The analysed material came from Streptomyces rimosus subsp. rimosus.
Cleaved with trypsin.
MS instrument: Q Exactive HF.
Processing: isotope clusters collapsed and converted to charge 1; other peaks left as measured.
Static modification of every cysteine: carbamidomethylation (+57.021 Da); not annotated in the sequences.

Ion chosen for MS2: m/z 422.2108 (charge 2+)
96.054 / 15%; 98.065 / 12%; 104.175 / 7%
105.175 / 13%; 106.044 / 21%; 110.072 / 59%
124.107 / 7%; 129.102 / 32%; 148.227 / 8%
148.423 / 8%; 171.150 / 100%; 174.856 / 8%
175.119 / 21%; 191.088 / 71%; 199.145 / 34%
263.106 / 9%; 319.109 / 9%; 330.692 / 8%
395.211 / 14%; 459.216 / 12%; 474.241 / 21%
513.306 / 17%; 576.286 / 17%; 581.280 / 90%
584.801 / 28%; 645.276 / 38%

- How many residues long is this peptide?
  Number of residues: 7.

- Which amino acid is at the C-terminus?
  R (arginine).

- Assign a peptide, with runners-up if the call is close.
  VVADHM(ox)R
Confidence in the match: good, 85%
Other contenders: something else (speculative, 15%)

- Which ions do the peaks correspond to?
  {"110.072": "immonium H", "171.150": "a2", "175.119": "y1", "199.145": "b2", "459.216": "y3", "581.280": "y5-CH4SO", "645.276": "y5"}

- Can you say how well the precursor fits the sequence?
  Compared with the calculated m/z (422.2107), the error amounts to +0.2 ppm.

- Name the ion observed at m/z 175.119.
  m/z 175.119 is labelled y1, which refers to the last residue (R), charge 1+.

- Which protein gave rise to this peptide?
  Alanine--tRNA ligase (alaS2, A0ABY3ZA84), residues 280 to 286.

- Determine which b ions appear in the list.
  b2.